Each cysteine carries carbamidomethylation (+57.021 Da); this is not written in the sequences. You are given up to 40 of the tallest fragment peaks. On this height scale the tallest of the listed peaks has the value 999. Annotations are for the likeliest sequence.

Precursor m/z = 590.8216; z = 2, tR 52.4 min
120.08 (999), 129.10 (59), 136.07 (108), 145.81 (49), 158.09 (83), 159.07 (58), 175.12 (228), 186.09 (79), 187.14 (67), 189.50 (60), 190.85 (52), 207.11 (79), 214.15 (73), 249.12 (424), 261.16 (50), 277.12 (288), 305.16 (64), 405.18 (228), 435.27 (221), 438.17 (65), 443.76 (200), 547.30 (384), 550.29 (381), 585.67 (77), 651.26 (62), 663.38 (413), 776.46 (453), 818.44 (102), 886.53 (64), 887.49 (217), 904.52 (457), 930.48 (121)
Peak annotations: 175.12 is y1+ +R, 435.27 is y3+ +IF, 550.29 is y4+ +D, 663.38 is y5+ +I, 776.46 is y6+ +L, 904.52 is y7+ +Q, 277.12 is b2+ +FE, 405.18 is b3+ +Q, 158.09 is y1-NH3+, 305.16 is y2-NH3+, 887.49 is y7-NH3+, 443.76 is y7-H2O++, 249.12 is a2+, 261.16 is int. IF, 120.08 is F immonium
Shortlist:
  FEQLIDIFR, secure
Mods: none
Formula: C56H85N13O15
Error: -0.1 ppm
Matched intensity: 75%
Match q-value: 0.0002
Neutral mass: 1179.629 Da
Order not fixed by the main ion series: F1-E2, I7-F8

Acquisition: The protease here was trypsin. Precursors were fragmented using HCD; instrument: Orbitrap Exploris 480.